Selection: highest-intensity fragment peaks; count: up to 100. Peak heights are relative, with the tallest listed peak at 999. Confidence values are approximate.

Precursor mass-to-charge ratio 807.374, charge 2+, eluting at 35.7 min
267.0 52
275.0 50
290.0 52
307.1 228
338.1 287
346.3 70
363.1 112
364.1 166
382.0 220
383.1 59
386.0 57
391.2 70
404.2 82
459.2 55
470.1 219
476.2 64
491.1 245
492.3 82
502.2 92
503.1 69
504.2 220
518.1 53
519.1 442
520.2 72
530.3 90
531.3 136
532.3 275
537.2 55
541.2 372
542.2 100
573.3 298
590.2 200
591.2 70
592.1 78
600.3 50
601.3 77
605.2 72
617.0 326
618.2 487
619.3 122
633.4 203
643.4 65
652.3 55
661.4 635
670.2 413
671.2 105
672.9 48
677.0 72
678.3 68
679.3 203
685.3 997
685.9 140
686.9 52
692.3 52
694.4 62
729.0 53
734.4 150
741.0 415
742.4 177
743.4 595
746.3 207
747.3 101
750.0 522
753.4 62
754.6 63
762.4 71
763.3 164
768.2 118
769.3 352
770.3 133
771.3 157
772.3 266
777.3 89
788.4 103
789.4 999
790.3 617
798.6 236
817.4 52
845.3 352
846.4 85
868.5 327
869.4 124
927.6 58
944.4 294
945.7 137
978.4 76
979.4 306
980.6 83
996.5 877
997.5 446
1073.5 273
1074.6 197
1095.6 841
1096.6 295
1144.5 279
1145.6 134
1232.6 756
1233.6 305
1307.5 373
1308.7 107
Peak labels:
* 685.3 = y11²⁺
* 996.5 = y8
* 1095.6 = y9
* 1232.6 = y10
* 750.0 = y12²⁺
* 618.2 = b5
* 997.5 = y8 13C
* 519.1 = b4
* 670.2 = y5
* 1307.5 = b11
* 541.2 = y4
* 769.3 = y6
* 845.3 = b7
* 868.5 = y7
* 617.0 = y10²⁺
* 1233.6 = y10 13C
* 1096.6 = y9 13C
* 944.4 = b8
* 1144.5 = b10
* 1073.5 = b9
* 491.1 = a4
* 798.6 = parent-H2O²⁺
* 307.1 = y2
* 382.0 = b3
* 470.1 = y3
* 746.3 = b6
* 590.2 = a5
* 1074.6 = b9 13C
* 364.1 = b3-H2O
* 734.4 = b12²⁺
* 1145.6 = b10 13C
* 770.3 = y6 13C
* 869.4 = y7 13C
* 619.3 = b5 13C
* 1308.7 = b11 13C
* 671.2 = y5 13C
* 747.3 = b6 13C
* 542.2 = y4 13C
* 846.4 = b7 13C
* 978.4 = y8-H2O
* 520.2 = b4 13C
* 383.1 = b3 13C
* 652.3 = y5-H2O
* 817.4 = a7
* 600.3 = b5-H2O
Rank 1: DEHHVQVVEAYC[+57.0215]K (prob. 0.99)
Elemental formula: C69H104N20O23S
Theoretical neutral mass: 1612.7304 Da
Share of listed intensity explained: 59%
Bonds covered: 12 of 12
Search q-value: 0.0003
Taxon: Thermaerobacillus caldiproteolyticus
Residues the ladder does not order: none

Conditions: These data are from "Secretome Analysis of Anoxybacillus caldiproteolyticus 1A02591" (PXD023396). The sample was taken from Thermaerobacillus caldiproteolyticus. The proteins were cleaved with trypsin. Recorded with CID fragmentation (instrument: LTQ Orbitrap Elite). Fragment tolerance: 0.5 m/z.